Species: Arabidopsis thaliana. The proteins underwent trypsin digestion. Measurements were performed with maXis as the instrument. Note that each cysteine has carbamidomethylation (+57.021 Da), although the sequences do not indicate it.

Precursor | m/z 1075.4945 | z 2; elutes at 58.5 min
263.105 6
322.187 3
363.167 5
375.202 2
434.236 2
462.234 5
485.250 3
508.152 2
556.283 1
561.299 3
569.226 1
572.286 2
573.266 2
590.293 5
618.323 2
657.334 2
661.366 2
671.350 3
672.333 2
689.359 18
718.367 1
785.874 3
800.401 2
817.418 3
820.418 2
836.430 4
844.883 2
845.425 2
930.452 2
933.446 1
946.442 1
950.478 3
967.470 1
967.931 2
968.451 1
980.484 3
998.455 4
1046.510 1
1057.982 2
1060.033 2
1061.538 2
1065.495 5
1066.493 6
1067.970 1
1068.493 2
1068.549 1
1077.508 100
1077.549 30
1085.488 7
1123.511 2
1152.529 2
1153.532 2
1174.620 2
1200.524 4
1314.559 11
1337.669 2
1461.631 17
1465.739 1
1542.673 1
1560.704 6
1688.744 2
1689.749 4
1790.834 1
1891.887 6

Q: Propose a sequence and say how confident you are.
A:
1. SQFVQVFNN(+0.98)SPDETAYFR (98%)

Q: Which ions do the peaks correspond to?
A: 322.187 y2 | 363.167 b3 | 375.202 int. QFV | 434.236 a4 | 462.234 b4 | 485.250 y3 | 556.283 y4 | 572.286 b5-18 | 573.266 b5-17 | 590.293 b5 | 657.334 y5 | 661.366 a6 | 671.350 b6-18 | 672.333 b6-17 | 689.359 b6 | 836.430 b7 | 844.883 y14^2 | 933.446 b8-17 | 950.478 b8 | 998.455 y8 | 1065.495 b9 | 1066.493 prec-18^2 | 1085.488 y9 | 1152.529 b10 | 1153.532 b10 M+1 | 1200.524 y10 | 1314.559 y11 | 1461.631 y12 | 1542.673 y13-18 | 1560.704 y13 | 1688.744 y14

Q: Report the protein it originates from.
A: Protein transport protein SEC23 F (SEC23F, Q8VXX0), residues 597 to 614 (shared; other genes: 4).

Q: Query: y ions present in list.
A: y2, y3, y4, y5, y8, y9, y10, y11, y12, y13 and y14.